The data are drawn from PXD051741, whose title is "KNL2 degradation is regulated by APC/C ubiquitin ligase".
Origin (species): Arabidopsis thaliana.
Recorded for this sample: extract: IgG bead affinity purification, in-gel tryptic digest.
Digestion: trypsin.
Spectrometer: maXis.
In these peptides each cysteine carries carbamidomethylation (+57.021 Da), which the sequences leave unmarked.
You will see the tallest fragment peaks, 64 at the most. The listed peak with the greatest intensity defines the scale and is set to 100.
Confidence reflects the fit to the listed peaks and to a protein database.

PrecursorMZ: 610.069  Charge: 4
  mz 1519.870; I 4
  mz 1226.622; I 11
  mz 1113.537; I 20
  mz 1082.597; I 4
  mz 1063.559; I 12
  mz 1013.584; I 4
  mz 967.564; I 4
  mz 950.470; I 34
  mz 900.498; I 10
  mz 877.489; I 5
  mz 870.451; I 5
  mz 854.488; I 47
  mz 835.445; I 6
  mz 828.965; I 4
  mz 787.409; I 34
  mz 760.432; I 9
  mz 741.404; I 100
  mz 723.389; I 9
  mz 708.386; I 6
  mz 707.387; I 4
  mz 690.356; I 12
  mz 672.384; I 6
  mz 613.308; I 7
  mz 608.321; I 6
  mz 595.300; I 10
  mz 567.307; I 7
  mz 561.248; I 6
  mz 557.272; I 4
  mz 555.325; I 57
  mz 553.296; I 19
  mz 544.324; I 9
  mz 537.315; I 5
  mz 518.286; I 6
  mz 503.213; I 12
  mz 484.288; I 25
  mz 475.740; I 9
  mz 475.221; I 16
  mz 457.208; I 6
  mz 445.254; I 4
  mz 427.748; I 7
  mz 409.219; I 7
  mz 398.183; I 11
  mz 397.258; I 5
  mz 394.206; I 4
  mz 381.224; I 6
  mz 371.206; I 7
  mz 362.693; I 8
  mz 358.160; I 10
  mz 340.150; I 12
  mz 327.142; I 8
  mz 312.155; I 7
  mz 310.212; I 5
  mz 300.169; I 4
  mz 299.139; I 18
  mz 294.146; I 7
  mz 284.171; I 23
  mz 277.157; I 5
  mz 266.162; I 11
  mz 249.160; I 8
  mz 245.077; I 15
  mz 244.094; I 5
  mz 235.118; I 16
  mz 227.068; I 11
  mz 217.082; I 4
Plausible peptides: {"EDLYYPHPLVQDILWASLHK": "99%"}
Modifications: none; Chemical formula: C116H169N27O31; Monoisotopic mass: 2436.2478 Da; Matched intensity: 65%; Bonds covered: 13 of 19; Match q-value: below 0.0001; Precursor neutral mass: 2436.247 Da; Order not fixed by the main ion series: E1-D2, P8-Q11, H19-K20
Fragment matches: 284.171: y2 | 397.258: y3 | 484.288: y4 | 555.325: y5 | 741.404: y6 | 371.206: y6++ | 854.488: y7 | 427.748: y7++ | 967.564: y8 | 1082.597: y9 | 1519.870: y13 | 760.432: y13++ | 828.965: y14++ | 877.489: y15++ | 245.077: b2 | 358.160: b3 | 266.162: y2-H2O | 537.315: y5-H2O | 723.389: y6-H2O | 362.693: y6-NH3++ | 227.068: b2-H2O | 340.150: b3-H2O | 503.213: b4-H2O | 217.082: a2 | 235.118: PH internal | 244.094: QD internal | 249.160: LY-CO internal | 277.157: LY internal | 300.169: LW internal | 310.212: PLV internal | 398.183: YPH internal | 409.219: ASLH internal | 445.254: PHPL internal | 544.324: PHPLV internal | 553.296: PLVQD internal | 561.248: YYPH internal | 672.384: PHPLVQ internal